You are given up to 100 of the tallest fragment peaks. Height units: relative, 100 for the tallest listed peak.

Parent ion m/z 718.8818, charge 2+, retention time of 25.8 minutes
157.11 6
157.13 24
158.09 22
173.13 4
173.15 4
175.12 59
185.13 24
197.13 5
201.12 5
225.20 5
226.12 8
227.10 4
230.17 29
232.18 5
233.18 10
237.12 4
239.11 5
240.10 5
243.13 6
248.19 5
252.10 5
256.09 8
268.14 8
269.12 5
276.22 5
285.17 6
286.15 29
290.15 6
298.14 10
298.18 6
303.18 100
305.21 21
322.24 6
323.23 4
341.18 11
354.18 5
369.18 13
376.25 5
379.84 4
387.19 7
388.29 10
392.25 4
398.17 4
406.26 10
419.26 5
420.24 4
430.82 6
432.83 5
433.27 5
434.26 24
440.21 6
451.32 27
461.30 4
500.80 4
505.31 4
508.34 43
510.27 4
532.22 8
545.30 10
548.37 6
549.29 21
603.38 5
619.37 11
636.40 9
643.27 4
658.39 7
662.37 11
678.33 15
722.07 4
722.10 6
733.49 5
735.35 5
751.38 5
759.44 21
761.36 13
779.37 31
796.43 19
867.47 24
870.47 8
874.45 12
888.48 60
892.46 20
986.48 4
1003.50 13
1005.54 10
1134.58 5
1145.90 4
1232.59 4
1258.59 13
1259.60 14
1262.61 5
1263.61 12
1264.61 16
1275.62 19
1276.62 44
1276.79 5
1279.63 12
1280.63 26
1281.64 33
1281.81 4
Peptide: [TMTpro]-EDETILEQR
Confidence: high
Modified residues: a TMTpro tag on the N-terminus | Chemical formula: C54[13C]7H102N14[15N]2O23 | Calculated mass: 1435.7479 Da | Error: +0.8 ppm | Share of listed intensity explained: 42% | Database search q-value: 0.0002 | From protein: Zinc finger MYM-type containing 3 (Zmym3, A0A8I6A895) | Residues: 1279-1287 | Protein's organism: Rattus norvegicus | Precursor neutral mass: 1435.749 Da | Order not shown by the fragments: none
Ion assignments: 157.11 y1-H2O; 158.09 y1-NH3; 175.12 y1; 285.17 y2-H2O; 286.15 y2-NH3; 303.18 y2; 305.21 tag ion; 406.26 a1; 434.26 b1; 545.30 y4; 549.29 b2; 658.39 y5; 678.33 b3; 751.38 a4; 759.44 y6; 761.36 b4-H2O; 779.37 b4; 870.47 y7-H2O; 874.45 b5-H2O; 888.48 y7; 892.46 b5; 986.48 y8-NH3; 1003.50 y8; 1005.54 b6; 1134.58 b7

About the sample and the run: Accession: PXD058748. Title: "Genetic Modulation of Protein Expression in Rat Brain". The biological source of the sample is Rattus norvegicus. Conditions of this sample: material: whole brain. Proteins were digested with trypsin. Instrument: Orbitrap Fusion (fragmentation by HCD).